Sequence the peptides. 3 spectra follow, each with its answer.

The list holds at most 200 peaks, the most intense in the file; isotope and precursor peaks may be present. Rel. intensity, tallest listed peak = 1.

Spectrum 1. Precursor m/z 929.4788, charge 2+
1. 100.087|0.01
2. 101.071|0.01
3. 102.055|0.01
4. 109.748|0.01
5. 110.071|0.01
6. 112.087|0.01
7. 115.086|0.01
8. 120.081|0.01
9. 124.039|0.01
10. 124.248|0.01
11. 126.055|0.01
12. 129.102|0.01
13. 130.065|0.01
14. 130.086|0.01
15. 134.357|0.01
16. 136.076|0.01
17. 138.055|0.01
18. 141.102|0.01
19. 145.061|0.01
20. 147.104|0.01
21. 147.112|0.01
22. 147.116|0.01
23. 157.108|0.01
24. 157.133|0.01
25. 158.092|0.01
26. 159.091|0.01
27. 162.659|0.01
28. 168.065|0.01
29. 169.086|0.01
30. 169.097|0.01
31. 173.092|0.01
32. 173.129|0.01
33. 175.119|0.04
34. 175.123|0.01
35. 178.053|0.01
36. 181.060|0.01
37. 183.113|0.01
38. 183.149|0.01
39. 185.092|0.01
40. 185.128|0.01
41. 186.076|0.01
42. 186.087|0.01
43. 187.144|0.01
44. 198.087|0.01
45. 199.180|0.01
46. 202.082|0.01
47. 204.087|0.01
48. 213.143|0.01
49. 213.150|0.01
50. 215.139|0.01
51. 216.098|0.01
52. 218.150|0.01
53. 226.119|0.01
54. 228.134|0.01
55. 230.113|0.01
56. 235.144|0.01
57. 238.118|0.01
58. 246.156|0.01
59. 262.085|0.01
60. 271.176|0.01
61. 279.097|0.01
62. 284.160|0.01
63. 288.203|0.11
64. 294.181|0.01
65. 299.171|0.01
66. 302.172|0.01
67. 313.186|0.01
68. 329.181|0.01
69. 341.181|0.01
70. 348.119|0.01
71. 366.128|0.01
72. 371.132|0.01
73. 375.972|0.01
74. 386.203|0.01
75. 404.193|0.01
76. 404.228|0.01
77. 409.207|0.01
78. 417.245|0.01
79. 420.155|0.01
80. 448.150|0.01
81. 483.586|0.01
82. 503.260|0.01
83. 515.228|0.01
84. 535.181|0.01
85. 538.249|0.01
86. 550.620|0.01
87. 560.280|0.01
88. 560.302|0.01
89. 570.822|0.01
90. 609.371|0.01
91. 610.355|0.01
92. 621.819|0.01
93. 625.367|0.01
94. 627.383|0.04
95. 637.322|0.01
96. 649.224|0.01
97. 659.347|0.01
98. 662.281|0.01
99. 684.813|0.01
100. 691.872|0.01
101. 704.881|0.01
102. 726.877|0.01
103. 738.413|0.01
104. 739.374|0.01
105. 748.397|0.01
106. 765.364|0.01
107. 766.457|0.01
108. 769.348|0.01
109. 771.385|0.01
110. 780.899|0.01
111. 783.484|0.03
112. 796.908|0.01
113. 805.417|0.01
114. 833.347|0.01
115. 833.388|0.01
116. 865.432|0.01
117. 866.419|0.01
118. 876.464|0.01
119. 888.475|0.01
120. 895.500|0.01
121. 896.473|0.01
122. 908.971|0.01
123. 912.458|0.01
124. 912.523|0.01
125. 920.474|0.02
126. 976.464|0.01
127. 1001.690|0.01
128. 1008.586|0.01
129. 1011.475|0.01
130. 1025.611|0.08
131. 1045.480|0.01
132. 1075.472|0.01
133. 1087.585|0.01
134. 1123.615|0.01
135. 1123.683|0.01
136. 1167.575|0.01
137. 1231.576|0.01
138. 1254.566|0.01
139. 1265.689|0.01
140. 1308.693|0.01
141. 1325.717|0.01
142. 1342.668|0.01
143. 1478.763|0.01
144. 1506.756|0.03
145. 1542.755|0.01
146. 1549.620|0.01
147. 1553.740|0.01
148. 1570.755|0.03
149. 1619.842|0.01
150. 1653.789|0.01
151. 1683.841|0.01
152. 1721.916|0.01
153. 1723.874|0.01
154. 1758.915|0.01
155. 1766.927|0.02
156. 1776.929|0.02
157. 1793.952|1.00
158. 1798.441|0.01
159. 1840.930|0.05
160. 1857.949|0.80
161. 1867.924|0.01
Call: ALNSM[+15.9949]GQDLERPLELR
Match probability: 0.90
Alternative assignments: -
Precursor mass error: +0.9 ppm; From protein: Desmoglein-1 (DSG1, Q02413)
Explained peaks:
imm Q 101.071
imm E 102.055
imm R-NH3 112.087
y1-H2O 157.108
a2 157.133
y1-NH3 158.092
y1 175.119
b2 185.128
a3 271.176
y2 288.203
b3 299.171
b4 386.203
y3 417.245
b5-H2O 515.228
y9^2+ 570.822
y5-H2O 609.371
y5-NH3 610.355
y5 627.383
y6-NH3 766.457
b8-CH4SO 769.348
y13-H2O^2+ 771.385
y6 783.484
b8 833.347
y7-NH3 895.500
y7 912.523
prec-H2O^2+ 920.474
y8-NH3 1008.586
b10-CH4SO 1011.475
y8 1025.611
b10 1075.472
y9-NH3 1123.615
b11-CH4SO 1167.575
b11 1231.576
y11-NH3 1308.693
y11 1325.717
b14-CH4SO 1506.756
y13-NH3 1542.755
b14-NH3 1553.740
b14 1570.755
b15-CH4SO 1619.842
b15 1683.841
prec 1857.949

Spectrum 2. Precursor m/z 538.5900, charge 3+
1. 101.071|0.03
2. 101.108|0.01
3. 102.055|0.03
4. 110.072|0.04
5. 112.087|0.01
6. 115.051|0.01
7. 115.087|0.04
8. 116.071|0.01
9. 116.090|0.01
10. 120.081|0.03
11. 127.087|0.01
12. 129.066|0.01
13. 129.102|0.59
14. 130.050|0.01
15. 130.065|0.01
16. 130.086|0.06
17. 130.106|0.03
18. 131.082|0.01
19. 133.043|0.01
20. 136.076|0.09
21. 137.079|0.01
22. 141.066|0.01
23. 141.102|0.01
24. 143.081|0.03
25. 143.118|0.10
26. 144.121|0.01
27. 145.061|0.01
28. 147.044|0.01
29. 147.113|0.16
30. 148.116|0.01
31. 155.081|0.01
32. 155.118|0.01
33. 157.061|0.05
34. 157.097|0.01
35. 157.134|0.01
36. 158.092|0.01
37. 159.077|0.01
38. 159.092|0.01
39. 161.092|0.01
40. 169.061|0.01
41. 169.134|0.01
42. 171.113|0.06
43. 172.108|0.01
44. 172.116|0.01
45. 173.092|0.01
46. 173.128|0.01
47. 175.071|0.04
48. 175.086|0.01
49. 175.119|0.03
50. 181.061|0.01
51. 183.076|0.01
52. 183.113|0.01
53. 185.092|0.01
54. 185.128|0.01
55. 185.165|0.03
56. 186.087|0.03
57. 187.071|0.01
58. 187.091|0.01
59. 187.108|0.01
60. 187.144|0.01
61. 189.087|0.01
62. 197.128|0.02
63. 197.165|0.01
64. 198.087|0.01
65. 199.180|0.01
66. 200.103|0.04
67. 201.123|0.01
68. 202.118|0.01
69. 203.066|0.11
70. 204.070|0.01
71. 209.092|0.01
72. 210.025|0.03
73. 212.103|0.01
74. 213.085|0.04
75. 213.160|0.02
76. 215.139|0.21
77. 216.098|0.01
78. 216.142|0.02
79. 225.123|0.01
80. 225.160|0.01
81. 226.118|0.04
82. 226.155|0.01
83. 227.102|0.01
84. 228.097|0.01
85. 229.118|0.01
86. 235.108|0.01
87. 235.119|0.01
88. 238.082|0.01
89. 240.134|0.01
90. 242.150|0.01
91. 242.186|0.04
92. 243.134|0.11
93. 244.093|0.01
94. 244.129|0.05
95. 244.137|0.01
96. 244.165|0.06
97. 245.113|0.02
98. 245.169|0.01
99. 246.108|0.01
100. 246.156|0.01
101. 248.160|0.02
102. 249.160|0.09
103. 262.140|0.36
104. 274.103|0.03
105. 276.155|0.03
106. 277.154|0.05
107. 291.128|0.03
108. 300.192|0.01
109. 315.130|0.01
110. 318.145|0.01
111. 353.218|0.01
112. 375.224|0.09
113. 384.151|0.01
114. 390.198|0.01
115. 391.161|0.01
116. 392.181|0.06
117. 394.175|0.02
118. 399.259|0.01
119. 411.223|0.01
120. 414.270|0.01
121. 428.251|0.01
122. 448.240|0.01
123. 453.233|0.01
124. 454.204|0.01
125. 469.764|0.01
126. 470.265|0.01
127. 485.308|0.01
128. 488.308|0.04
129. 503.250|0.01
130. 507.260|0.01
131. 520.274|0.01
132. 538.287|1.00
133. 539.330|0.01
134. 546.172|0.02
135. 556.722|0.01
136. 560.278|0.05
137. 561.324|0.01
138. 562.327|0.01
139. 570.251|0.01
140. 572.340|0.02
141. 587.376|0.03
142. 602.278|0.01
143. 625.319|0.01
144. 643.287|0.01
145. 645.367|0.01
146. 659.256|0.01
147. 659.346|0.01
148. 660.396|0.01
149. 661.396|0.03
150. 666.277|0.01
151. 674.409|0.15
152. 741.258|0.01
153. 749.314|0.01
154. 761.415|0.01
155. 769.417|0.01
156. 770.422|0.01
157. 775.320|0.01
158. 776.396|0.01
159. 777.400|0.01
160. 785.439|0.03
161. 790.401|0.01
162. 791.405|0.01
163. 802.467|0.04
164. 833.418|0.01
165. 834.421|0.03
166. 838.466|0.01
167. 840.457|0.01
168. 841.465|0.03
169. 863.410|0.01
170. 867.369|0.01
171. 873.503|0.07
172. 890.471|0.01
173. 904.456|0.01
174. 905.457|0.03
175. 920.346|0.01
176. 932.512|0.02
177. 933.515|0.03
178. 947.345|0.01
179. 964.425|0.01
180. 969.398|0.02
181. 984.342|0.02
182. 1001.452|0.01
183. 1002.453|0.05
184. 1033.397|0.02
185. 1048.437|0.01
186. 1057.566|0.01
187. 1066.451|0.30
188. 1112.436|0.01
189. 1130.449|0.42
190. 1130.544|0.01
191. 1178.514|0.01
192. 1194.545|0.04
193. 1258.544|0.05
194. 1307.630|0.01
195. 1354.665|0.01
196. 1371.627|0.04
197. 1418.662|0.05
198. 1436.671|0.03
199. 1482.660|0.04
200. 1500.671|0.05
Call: IELKPGYM[+15.9949]M[+15.9949]EQDK
Match probability: 0.99
Alternative assignments: -
Precursor mass error: +0.3 ppm
Explained peaks:
imm Q 101.071
imm K 101.108
imm E 102.055
y1-H2O 129.102
y1-NH3 130.086
imm Y 136.076
imm Y M+1 137.079
y1 147.113
y1 M+1 148.116
a2 215.139
a2 M+1 216.142
b2-H2O 225.123
b2 243.134
y2-H2O 244.129
b2 M+1 244.137
y2-NH3 245.113
y2 262.140
int PGY 318.145
y3 390.198
y9-H2O^2+ 556.722
y5-CH4SO 602.278
y5 666.277
int PGYM[+15.9949]M[+15.9949]E 741.258
y6-CH4SO 749.314
y8-CH4SO 969.398
y8 1033.397
y9-CH4SO 1066.451
y9-H2O 1112.436
y9 1130.449
y10-CH4SO 1194.545
y10 1258.544
y11-CH4SO 1307.630
y11 1371.627
y12-CH4SO 1436.671
y12-H2O 1482.660
y12 1500.671

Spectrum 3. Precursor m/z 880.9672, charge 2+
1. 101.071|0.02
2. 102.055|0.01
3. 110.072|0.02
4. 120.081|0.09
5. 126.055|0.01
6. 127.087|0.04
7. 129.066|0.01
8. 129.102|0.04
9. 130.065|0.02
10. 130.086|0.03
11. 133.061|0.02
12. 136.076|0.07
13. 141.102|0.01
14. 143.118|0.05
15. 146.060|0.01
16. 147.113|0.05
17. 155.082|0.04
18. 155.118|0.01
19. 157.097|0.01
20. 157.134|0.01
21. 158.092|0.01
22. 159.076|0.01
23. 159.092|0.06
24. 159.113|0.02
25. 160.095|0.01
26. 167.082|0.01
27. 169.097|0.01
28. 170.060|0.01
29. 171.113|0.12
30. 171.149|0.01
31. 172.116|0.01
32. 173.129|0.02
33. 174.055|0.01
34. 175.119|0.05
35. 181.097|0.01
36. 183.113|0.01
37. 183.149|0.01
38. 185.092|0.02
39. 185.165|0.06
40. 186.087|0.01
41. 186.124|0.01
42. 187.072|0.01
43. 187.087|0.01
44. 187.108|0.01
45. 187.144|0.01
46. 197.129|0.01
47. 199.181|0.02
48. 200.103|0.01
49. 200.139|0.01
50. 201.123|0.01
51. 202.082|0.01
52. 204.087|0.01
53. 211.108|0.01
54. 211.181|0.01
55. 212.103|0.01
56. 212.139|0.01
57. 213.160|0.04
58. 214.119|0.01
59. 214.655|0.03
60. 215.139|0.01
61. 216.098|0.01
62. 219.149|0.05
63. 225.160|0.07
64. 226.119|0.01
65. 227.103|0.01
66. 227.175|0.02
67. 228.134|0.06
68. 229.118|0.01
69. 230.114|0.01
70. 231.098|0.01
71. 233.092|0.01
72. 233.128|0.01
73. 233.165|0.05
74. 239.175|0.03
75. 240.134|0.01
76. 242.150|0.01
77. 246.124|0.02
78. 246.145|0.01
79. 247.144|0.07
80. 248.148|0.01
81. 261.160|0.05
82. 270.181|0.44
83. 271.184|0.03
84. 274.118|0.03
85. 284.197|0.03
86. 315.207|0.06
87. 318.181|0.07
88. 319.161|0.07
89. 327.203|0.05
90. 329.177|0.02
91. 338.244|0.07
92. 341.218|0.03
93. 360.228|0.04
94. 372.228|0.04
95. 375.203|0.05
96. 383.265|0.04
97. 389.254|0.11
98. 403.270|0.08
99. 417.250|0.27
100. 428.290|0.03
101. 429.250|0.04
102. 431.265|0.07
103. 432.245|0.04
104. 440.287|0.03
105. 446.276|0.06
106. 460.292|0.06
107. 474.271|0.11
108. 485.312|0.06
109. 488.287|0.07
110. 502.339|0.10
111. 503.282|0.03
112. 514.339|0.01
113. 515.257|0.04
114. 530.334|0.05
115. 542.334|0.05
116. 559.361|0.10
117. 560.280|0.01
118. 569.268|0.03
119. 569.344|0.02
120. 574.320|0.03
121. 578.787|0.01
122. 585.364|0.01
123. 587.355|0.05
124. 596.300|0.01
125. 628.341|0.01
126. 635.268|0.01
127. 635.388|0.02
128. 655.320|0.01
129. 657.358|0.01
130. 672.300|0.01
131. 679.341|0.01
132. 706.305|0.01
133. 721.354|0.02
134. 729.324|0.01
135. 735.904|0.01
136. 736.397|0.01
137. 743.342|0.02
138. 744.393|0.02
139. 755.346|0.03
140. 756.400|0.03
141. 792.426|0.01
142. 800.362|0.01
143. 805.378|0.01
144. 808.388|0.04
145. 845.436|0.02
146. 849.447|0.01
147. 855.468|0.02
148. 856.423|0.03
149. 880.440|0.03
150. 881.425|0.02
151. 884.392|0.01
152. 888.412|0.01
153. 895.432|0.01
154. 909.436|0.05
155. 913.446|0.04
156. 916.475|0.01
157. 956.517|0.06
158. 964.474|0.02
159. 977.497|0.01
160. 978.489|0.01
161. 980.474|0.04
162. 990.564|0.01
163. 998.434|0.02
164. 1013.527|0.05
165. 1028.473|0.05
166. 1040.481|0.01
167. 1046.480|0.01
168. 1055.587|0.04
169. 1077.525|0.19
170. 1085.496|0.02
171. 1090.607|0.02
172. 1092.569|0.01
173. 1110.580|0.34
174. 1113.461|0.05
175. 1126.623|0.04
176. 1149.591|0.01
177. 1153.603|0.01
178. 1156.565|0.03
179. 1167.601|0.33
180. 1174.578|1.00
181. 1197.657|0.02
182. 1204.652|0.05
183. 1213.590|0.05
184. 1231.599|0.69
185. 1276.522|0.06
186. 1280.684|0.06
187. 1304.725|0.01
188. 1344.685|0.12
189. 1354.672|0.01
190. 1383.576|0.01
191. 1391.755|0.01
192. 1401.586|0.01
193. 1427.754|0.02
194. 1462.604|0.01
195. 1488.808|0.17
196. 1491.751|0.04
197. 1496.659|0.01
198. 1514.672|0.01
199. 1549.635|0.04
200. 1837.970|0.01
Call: GIVFLGPPATSM[+15.9949]AALGDK
Match probability: 0.99
Alternative assignments: -
Precursor mass error: +1.1 ppm
Explained peaks:
imm F 120.081
int GP-CO 127.087
y1-H2O 129.102
y1-NH3 130.086
int PA-CO 141.102
a2 143.118
y1 147.113
int GP 155.082
int PA 169.097
b2 171.113
b2 M+1 172.116
int IV-CO 185.165
int IV 213.160
int VF-CO 219.149
int FL-CO 233.165
int ALG 242.150
int VF 247.144
int VF M+1 248.148
int FL 261.160
b3 270.181
b3 M+1 271.184
int FLG 318.181
y3 319.161
int IVF 360.228
a4 389.254
b4 417.250
y4 432.245
a5 502.339
y5 503.282
b5 530.334
a6 559.361
b6-H2O 569.344
y6 574.320
y12-H2O^2+ 578.787
b6 587.355
y7-CH4SO 657.358
y7 721.354
y8-CH4SO 744.393
y8 808.388
y9-CH4SO 845.436
y9 909.436
y10-CH4SO 916.475
y10 980.474
y11-CH4SO 1013.527
y11 1077.525
y12-CH4SO 1110.580
y12-H2O 1156.565
y13-CH4SO 1167.601
y12 1174.578
y13-H2O 1213.590
y13 1231.599
y14-CH4SO 1280.684
y14 1344.685
y15-CH4SO 1427.754
y15 1491.751

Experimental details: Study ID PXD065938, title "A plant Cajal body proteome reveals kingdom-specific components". In terms of species, the sample is from Nicotiana benthamiana. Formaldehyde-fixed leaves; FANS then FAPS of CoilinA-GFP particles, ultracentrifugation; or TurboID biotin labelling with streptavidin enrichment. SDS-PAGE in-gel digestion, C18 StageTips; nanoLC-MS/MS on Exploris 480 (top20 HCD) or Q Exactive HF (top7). The enzyme used for digestion was trypsin. Peaks come from MaxQuant's processed lists, in which most multiply charged fragments are given as 1+.